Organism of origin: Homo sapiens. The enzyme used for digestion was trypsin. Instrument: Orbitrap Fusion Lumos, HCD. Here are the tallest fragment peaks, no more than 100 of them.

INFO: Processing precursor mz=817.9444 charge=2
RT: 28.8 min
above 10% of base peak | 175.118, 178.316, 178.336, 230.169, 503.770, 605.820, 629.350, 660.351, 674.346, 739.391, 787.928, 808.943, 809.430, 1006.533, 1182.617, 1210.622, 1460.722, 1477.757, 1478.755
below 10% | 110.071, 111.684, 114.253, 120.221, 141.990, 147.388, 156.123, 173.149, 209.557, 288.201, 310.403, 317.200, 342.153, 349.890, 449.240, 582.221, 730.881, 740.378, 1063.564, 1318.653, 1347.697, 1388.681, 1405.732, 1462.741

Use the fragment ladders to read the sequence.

For the precursor at m/z 817.9444 in charge state 2+, the neutral mass is 1633.874 Da.

y series, C-terminal residue first, counted from water plus a proton (19.018):
y1 175.118: +156.100 = R
y2 288.201: +113.083 = L/I
y? 629.350: +341.149 = residues not identified by this step
Difference between MH+ and the last y ion: 1005.53 = residues not identified by this step

b series (read from the N-terminus; start 1.007, a proton):
b1 317.200: +316.193 = S with the terminal +229.16
b? 1006.533: +689.333 = residues not identified by this step
b? 1063.564: +57.031 = G
b? 1210.622: +147.058 = F
b? 1347.697: +137.075 = H
Taking water and the last b ion from MH+ leaves 269.17 = a gap that may be L/I + R (this step gives no order)

So far the sequence reads [TMT6plex]-S[gap 689.333]GFHLR, with masses in place of the unread parts. I and L are not distinguished.

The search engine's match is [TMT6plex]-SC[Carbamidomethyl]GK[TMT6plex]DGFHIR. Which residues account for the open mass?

689.333: C[Carbamidomethyl]GK[TMT6plex]D, 689.337 by calculation
The whole peptide comes to 1633.876 Da, against 1633.874 measured.

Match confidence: 0.99
Explained peaks:
imm. H: 110.071
y1: 175.118
whole tag: 230.169
y2: 288.201
b1: 317.200
internal-GFH: 342.153
a2: 449.240
b5(2+): 503.770
b7(2+): 605.820
y5: 629.350
b8(2+): 674.346
b9(2+): 730.881
precursor-H2O(2+): 808.943
precursor-NH3(2+): 809.430
b5: 1006.533
b6: 1063.564
b7: 1210.622
b8: 1347.697